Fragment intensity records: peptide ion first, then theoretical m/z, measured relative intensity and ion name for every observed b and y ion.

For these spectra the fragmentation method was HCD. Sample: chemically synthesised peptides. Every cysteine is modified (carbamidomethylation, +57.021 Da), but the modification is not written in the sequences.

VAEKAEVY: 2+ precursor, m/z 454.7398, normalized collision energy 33
(171.113 36) "b_2"
(182.081 100) "y_1"
(281.150 11) "y_2"
(300.155 20) "b_3"
(314.669 1) "b_6²⁺"
(364.203 5) "b_7²⁺"
(410.192 1) "y_3"
(428.250 37) "b_4"
(499.287 18) "b_5"
(609.324 12) "y_5"
(628.330 88) "b_6"
(727.398 17) "b_7"
(738.367 19) "y_6"
(809.404 23) "y_7"

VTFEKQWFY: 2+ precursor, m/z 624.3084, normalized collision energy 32
(182.081 100) "y_1"
(201.123 83) "b_2"
(303.168 3) "b_5²⁺"
(329.150 58) "y_2"
(348.192 3) "b_3"
(386.195 9) "y_5²⁺"
(460.237 6) "b_7²⁺"
(477.234 17) "b_4"
(524.250 2) "y_7²⁺"
(533.771 3) "b_8²⁺"
(605.329 13) "b_5"
(643.287 6) "y_4"
(733.388 48) "b_6"
(771.382 34) "y_5"
(900.425 22) "y_6"
(919.467 51) "b_7"
(1047.493 32) "y_7"
(1066.536 11) "b_8"
(1148.541 10) "y_8"

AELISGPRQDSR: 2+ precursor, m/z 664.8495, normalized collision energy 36
(175.119 8) "y_1"
(201.087 22) "b_2"
(262.151 100) "y_2"
(314.171 17) "b_3"
(408.210 2) "y_7²⁺"
(451.726 2) "y_8²⁺"
(505.237 2) "y_4"
(508.268 1) "y_9²⁺"
(564.810 12) "y_10²⁺"
(824.462 2) "b_8"
(902.444 3) "y_8"
(1067.548 57) "b_10"
(1154.580 2) "b_11"

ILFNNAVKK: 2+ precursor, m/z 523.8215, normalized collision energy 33
(147.113 10) "y_1"
(227.175 26) "b_2"
(275.208 17) "y_2"
(374.276 7) "y_3"
(410.737 16) "y_7²⁺"
(445.313 5) "y_4"
(467.279 22) "y_8²⁺"
(559.356 8) "y_5"
(673.399 28) "y_6"
(820.468 100) "y_7"
(933.552 29) "y_8"